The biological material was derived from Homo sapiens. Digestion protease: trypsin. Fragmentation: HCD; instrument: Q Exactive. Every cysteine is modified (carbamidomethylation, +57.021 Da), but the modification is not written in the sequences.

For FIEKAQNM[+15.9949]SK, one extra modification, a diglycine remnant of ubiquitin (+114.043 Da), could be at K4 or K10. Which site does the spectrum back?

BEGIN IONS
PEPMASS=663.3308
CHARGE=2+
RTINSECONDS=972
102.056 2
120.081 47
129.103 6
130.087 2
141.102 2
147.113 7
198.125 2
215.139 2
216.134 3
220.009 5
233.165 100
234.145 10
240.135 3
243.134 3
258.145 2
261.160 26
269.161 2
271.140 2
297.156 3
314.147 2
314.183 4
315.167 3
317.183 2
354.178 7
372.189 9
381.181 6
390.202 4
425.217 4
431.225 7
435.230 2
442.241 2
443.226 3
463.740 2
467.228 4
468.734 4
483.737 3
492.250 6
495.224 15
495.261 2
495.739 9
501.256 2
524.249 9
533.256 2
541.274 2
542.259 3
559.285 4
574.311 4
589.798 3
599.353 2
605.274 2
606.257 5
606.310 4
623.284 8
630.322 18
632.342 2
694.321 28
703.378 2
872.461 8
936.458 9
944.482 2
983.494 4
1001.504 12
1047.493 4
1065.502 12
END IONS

The peptide is FIEK[+114.0429]AQNM[+15.9949]SK, with the modification on K4. What is seen for y2 at 234.145, y5 at 623.284 and y6 at 694.321 fits K4 and does not fit K10.

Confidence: 99%
Matched peaks:
  233.165 a2
  120.081 immonium F
  694.321 y6
  261.160 b2
  630.322 y6-CH4SO
  495.224 y4
  1065.502 y8
  1001.504 y8-CH4SO
  234.145 y2
  524.249 y8-H2O++
  936.458 y7
  372.189 b3-H2O
  872.461 y7-CH4SO
  623.284 y5
  431.225 y4-CH4SO
  147.113 y1
  381.181 y3
  129.103 y1-H2O
  606.257 y5-NH3
  559.285 y5-CH4SO
  468.734 y7++
  1047.493 y8-H2O
  425.217 EK[+114.0429]A-H2O internal
  390.202 b3
  314.183 K[+114.0429]A internal
  216.134 y2-H2O
  443.226 EK[+114.0429]A internal
  243.134 IE internal
  589.798 y9++
  130.087 y1-NH3
  533.256 y8++
  501.256 y8-CH4SO++
  317.183 y3-CH4SO
  314.147 AQN internal
  442.241 K[+114.0429]AQ internal
  605.274 y5-H2O
  215.139 IE-CO internal
  703.378 b5
  632.342 b4
  102.056 immonium E